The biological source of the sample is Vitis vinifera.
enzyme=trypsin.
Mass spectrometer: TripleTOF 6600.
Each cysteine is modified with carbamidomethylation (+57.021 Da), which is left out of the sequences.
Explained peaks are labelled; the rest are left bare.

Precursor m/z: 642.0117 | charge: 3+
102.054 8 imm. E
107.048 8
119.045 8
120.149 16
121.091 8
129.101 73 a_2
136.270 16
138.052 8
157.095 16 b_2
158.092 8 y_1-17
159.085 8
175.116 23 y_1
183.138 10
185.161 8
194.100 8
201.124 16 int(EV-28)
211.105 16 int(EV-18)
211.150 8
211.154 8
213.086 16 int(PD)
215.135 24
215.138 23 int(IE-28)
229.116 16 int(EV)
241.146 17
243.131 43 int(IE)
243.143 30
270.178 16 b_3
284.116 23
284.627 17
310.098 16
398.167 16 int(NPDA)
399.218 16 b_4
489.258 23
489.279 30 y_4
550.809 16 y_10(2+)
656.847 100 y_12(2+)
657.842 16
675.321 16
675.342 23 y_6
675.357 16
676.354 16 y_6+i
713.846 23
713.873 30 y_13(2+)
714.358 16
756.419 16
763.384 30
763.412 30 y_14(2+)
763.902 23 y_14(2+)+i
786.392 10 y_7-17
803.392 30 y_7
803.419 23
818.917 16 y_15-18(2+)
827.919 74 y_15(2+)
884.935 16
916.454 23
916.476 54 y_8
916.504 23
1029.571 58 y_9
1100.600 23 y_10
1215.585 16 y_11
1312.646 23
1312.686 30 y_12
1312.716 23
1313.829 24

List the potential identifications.
GVIEVNPDALLQADKADR (confidence 99%)

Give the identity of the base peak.
m/z 656.847 is due to y_12(2+), that is, the last 12 residues (PDALLQADKADR), charge 2+.

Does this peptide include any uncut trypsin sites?
Missed cleavages: 1; C-terminal to K15.